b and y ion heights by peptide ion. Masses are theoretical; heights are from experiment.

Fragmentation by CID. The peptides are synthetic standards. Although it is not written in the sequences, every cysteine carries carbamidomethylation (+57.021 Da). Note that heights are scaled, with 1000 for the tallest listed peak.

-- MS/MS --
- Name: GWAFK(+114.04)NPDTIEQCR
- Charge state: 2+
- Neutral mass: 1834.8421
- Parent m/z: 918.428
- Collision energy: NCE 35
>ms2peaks
315.145;50 [b3] / 335.150;30 [y2] / 461.208;90 [y7^2] / 462.214;40 [b4] / 463.208;90 [y3] /
592.251;240 [y4] / 687.328;70 [b11^2] / 687.825;30 [y10^2] / 704.351;260 [b5] / 705.335;140 [y5] /
761.359;260 [y11^2] / 796.878;220 [y12^2] / 806.383;210 [y6] / 818.394;260 [b6] / 889.918;40 [y13^2] /
921.409;10 [y7] / 1018.462;1000 [y8] / 1030.474;60 [b8] / 1131.522;40 [b9] / 1132.505;680 [y9] /
1244.606;120 [b10] / 1373.648;50 [b11] / 1374.643;130 [y10] / 1501.707;30 [b12] / 1521.711;20 [y11] /
1661.738;20 [b13]

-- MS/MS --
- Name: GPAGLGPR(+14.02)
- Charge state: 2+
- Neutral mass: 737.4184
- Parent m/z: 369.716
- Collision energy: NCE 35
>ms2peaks
155.081;170 [b2] / 226.119;210 [b3] / 228.650;10 [y4^2] / 283.140;120 [b4] / 286.187;100 [y2] /
292.679;40 [y6^2] / 341.206;100 [y7^2] / 343.209;1000 [y3] / 396.224;570 [b5] / 453.246;60 [b6] /
456.293;210 [y4] / 513.314;490 [y5] / 584.352;330 [y6]

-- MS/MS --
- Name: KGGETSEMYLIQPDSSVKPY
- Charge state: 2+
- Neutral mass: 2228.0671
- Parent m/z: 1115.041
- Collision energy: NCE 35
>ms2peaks
407.229;60 [y3] / 473.235;10 [b5] / 548.753;10 [b10^2] / 560.267;10 [b6] / 593.329;10 [y5] /
680.361;150 [y6] / 689.310;60 [b7] / 795.388;20 [y7] / 820.351;100 [b8] / 862.396;10 [b16^2] /
892.441;550 [y8] / 911.930;20 [b17^2] / 975.977;10 [b18^2] / 983.414;240 [b9] / 1020.500;140 [y9] /
1024.504;110 [b19^2] / 1050.993;20 [y19^2] / 1096.498;190 [b10] / 1133.584;120 [y10] / 1209.582;880 [b11] /
1246.668;170 [y11] / 1337.641;1000 [b12] / 1409.731;120 [y12] / 1434.693;10 [b13] / 1540.772;80 [y13] /
1549.720;210 [b14] / 1636.752;30 [b15] / 1669.814;20 [y14] / 1723.784;40 [b16] / 1756.846;20 [y15] /
1822.853;190 [b17] / 1857.894;30 [y16] / 1950.948;70 [b18]

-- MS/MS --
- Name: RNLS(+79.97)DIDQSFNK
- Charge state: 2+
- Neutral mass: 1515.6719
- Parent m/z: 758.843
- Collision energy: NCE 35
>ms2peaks
261.156;140 [y2] / 271.151;90 [b2] / 369.674;20 [y6^2] / 384.235;130 [b3] / 390.176;60 [b6^2] /
408.224;120 [y3] / 426.217;70 [y7^2] / 447.689;30 [b7^2] / 495.256;330 [y4] / 511.719;40 [b8^2] /
551.234;80 [b4] / 555.235;60 [b9^2] / 567.229;30 [y9^2] / 623.315;1000 [y5] / 628.769;150 [b10^2] /
666.261;410 [b5] / 680.793;200 [y11^2] / 685.790;290 [b11^2] / 738.342;630 [y6] / 779.345;210 [b6] /
851.426;680 [y7] / 894.372;630 [b7] / 966.453;260 [y8] / 1022.430;250 [b8] / 1109.462;80 [b9] /
1133.451;150 [y9] / 1246.535;60 [y10] / 1256.531;150 [b10] / 1360.578;10 [y11] / 1370.574;130 [b11]

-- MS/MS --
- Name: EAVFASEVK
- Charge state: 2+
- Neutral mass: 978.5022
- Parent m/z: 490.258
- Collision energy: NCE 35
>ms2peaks
147.113;70 [y1] / 201.087;70 [b2] / 246.181;80 [y2] / 300.155;70 [b3] / 340.684;120 [y6^2] /
375.224;120 [y3] / 390.219;190 [y7^2] / 425.737;40 [y8^2] / 447.224;90 [b4] / 462.256;1000 [y4] /
518.261;30 [b5] / 533.293;980 [y5] / 605.293;20 [b6] / 680.361;660 [y6] / 734.336;10 [b7] /
779.430;120 [y7] / 833.404;40 [b8] / 850.467;30 [y8]

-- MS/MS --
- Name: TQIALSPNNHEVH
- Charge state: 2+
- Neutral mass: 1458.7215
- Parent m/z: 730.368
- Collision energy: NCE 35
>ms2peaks
230.114;130 [b2] / 255.145;30 [y2] / 343.198;140 [b3] / 384.188;10 [y3] / 414.235;160 [b4] /
423.696;10 [y7^2] / 467.212;40 [y8^2] / 521.247;50 [y4] / 523.754;30 [y9^2] / 527.319;110 [b5] /
559.273;100 [y10^2] / 603.299;30 [b11^2] / 614.351;140 [b6] / 615.815;600 [y11^2] / 635.290;40 [y5] /
652.833;40 [b12^2] / 679.844;30 [y12^2] / 711.404;40 [b7] / 749.333;30 [y6] / 846.385;840 [y7] /
933.417;1000 [y8] / 939.489;20 [b9] / 1046.501;390 [y9] / 1076.548;50 [b10] / 1117.538;330 [y10] /
1205.591;70 [b11] / 1230.623;160 [y11] / 1304.659;250 [b12]

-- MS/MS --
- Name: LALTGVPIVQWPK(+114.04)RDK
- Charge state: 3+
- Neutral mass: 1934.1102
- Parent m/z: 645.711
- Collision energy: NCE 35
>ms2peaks
185.128;40 [b2] / 298.213;90 [b3] / 399.260;130 [b4] / 418.241;10 [y3] / 456.282;40 [b5] /
472.259;10 [y6^2] / 555.350;160 [b6] / 585.823;30 [y8^2] / 690.891;870 [y10^2] / 740.425;150 [y11^2] /
757.432;20 [y5] / 768.936;720 [y12^2] / 819.460;770 [y13^2] / 837.496;30 [b14^2] / 876.002;1000 [y14^2] /
895.010;100 [b15^2] / 911.520;190 [y15^2]

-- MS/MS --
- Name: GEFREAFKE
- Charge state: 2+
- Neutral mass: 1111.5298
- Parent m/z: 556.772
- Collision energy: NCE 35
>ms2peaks
187.071;40 [b2] / 276.155;220 [y2] / 312.155;20 [y5^2] / 334.140;10 [b3] / 390.206;30 [y6^2] /
419.198;20 [b7^2] / 423.224;90 [y3] / 463.740;530 [y7^2] / 483.246;90 [b8^2] / 490.241;70 [b4] /
494.261;90 [y4] / 619.283;80 [b5] / 623.304;10 [y5] / 690.321;250 [b6] / 779.405;90 [y6] /
837.389;1000 [b7] / 926.473;30 [y7] / 965.484;140 [b8]

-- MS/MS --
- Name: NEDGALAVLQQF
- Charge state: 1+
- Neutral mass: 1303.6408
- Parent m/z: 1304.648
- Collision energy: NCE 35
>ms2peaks
422.203;30 [y3] / 487.178;20 [b5] / 535.287;60 [y4] / 600.262;50 [b6] / 634.356;150 [y5] /
671.299;120 [b7] / 705.393;140 [y6] / 770.368;750 [b8] / 818.477;110 [y7] / 883.452;520 [b9] /
889.514;10 [y8] / 946.536;60 [y9] / 1011.511;540 [b10] / 1061.563;50 [y10] / 1139.569;1000 [b11] /
1190.605;20 [y11]

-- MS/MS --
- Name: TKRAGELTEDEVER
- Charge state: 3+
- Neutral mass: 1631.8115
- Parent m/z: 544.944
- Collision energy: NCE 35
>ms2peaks
175.119;90 [y1] / 230.150;10 [b2] / 257.658;30 [b5^2] / 304.162;160 [y2] / 322.180;70 [b6^2] /
324.153;20 [y5^2] / 378.722;320 [b7^2] / 386.251;50 [b3] / 388.675;20 [y6^2] / 403.230;280 [y3] /
429.246;380 [b8^2] / 439.199;110 [y7^2] / 457.288;50 [b4] / 493.767;460 [b9^2] / 495.741;70 [y8^2] /
514.310;140 [b5] / 532.273;230 [y4] / 551.280;90 [b10^2] / 615.802;130 [b11^2] / 624.291;10 [y11^2] /
643.352;220 [b6] / 647.299;1000 [y5] / 665.336;80 [b12^2] / 702.342;230 [y12^2] / 729.857;100 [b13^2] /
756.436;330 [b7] / 766.389;50 [y13^2] / 776.342;570 [y6] / 857.484;60 [b8] / 877.390;320 [y7] /
986.527;20 [b9] / 990.474;30 [y8]

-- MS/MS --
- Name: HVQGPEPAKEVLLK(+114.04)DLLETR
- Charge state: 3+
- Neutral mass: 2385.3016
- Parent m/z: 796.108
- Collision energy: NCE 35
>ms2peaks
237.135;189 [b2] / 260.137;27 [b5^2] / 276.167;324 [y2] / 324.659;54 [b6^2] / 365.193;68 [b3] /
373.185;54 [b7^2] / 405.209;338 [y3] / 408.704;81 [b8^2] / 422.215;95 [b4] / 494.775;122 [y7^2] /
518.293;419 [y4] / 519.267;95 [b5] / 537.272;149 [b10^2] / 551.317;216 [y8^2] / 586.807;216 [b11^2] /
607.859;122 [y9^2] / 631.377;500 [y5] / 643.349;446 [b12^2] / 648.310;432 [b6] / 657.393;135 [y10^2] /
699.891;459 [b13^2] / 721.914;365 [y11^2] / 745.363;189 [b7] / 746.404;986 [y6] / 785.962;216 [y12^2] /
816.400;270 [b8] / 821.480;648 [y13^2] / 870.007;432 [y14^2] / 878.473;311 [b15^2] / 935.015;419 [b16^2] /
944.495;243 [b9] / 983.054;365 [y16^2] / 988.542;621 [y7] / 991.557;1000 [b17^2] / 1011.565;919 [y17^2] /
1056.078;703 [b18^2] / 1073.537;122 [b10] / 1075.594;284 [y18^2] / 1101.626;675 [y8] / 1106.602;513 [b19^2] /
1125.129;338 [y19^2] / 1172.606;108 [b11] / 1214.710;365 [y9] / 1285.690;81 [b12] / 1313.779;81 [y10] /
1398.774;81 [b13] / 1442.821;108 [y11] / 1739.006;14 [y14]

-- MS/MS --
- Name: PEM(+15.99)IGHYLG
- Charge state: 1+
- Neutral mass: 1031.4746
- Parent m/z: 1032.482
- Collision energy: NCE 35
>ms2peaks
374.138;20 [b3] / 487.222;20 [b4] / 489.246;50 [y4] / 546.267;50 [y5] / 659.351;80 [y6] /
681.302;290 [b6] / 806.387;150 [y7] / 844.366;910 [b7] / 957.450;1000 [b8]